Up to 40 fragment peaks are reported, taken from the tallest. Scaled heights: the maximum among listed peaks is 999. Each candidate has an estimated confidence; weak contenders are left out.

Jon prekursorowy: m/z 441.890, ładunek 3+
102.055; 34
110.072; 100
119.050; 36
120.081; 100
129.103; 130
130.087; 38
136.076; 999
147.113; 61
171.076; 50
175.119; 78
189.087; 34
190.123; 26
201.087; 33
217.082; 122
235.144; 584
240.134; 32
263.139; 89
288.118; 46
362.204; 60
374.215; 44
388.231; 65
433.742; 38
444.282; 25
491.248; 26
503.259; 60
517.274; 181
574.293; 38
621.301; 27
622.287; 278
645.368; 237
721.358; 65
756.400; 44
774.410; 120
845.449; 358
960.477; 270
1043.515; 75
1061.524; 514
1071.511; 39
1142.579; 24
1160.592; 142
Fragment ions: 175.119 y1, 388.231 y3, 517.274 y4, 645.368 y5, 774.410 y6, 845.449 y7, 960.477 y8, 1061.524 y9, 1160.592 y10, 263.139 b2, 756.400 y6-H2O, 1043.515 y9-H2O, 1142.579 y10-H2O, 235.144 a2, 189.087 int. TD-CO, 201.087 int. AE, 217.082 int. TD, 288.118 int. TDA, 102.055 imm(E), 136.076 imm(Y)
Proposed peptides:
  YVTDAEKENVR: 0.99
Chemical formula: C56H90N16O21
Calculated monoisotopic mass: 1322.6466 Da
Cleavages seen: 9 of 10
From protein: Heat shock 70 kDa protein, mitochondrial, putative (Tb06.4F7.750, Q585X3)
Protein positions: 575-585
Measured neutral mass: 1322.648 Da
Residues the ladder does not order: N9-V10

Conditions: The sample was prepared from Trypanosoma brucei. Recorded for this sample: material: cells; time: bloodstream form. Digestion protease: trypsin. Acquisition was done on Q Exactive. Processing: isotope clusters collapsed and converted to charge 1; other peaks left as measured.